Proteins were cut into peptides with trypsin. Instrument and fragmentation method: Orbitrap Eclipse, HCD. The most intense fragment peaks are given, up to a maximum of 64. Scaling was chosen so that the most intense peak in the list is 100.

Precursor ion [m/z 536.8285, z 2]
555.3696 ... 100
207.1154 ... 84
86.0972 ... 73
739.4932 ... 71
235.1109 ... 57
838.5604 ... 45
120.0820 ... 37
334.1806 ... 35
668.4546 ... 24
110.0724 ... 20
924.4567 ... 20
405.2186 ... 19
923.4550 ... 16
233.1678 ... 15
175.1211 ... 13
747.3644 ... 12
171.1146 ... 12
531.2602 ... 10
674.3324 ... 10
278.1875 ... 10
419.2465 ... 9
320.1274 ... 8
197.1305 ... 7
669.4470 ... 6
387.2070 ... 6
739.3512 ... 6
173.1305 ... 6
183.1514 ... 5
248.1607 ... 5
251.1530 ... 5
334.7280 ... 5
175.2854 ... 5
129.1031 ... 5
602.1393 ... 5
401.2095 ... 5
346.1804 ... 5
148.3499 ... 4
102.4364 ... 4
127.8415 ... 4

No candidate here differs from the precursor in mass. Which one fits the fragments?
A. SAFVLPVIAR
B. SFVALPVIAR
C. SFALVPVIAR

Answer B: SFVALPVIAR. Compare the matched b and y ions: 6 for A, 10 for B and 5 for C.

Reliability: firm
Matched peaks: 555.3696 -> y5, 207.1154 -> a2, 86.0972 -> immonium L/I, 739.4932 -> y7, 235.1109 -> b2, 838.5604 -> y8, 120.0820 -> immonium F, 334.1806 -> b3, 668.4546 -> y6, 405.2186 -> b4, 175.1211 -> y1, 171.1146 -> internal-VA, 278.1875 -> y5(2+), 197.1305 -> internal-PV, 387.2070 -> b4-18, 334.7280 -> y6(2+)